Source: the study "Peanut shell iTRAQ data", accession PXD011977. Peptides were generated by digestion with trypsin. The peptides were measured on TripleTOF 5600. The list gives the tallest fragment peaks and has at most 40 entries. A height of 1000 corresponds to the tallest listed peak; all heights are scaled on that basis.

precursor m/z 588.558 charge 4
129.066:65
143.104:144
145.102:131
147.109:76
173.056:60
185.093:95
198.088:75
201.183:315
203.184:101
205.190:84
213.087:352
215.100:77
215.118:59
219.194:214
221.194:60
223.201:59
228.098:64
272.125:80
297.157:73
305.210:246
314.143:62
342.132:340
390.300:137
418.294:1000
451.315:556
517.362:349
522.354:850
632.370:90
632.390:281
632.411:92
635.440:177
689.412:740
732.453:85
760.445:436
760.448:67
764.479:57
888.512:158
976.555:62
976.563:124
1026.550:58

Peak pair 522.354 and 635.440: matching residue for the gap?
The gap equals 113.086 and corresponds to leucine or isoleucine (L/I), which has a residue mass of 113.084.

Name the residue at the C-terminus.
Residue: lysine (K).

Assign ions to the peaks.
451.315 y1+ +K[iTRAQ8plex] | 522.354 y2+ +A | 635.440 y3+ +I | 764.479 y4+ +E | 976.563 y6+ +PD | 418.294 b1+ +[iTRAQ8plex]-I | 517.362 b2+ +V | 632.390 b3+ +D | 689.412 b4+ +G | 760.448 b5+ +A | 888.512 b6+ +Q | 390.300 a1+ | 732.453 a5+ | 129.066 int GA | 173.056 int DG | 185.093 int PD-CO | 213.087 int PD | 215.100 int VD | 272.125 int VDG | 314.143 int AAGN | 305.210 whole tag

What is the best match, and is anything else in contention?
[iTRAQ8plex]-IVDGAQSSAAGNPDEIAK[iTRAQ8plex] (99%)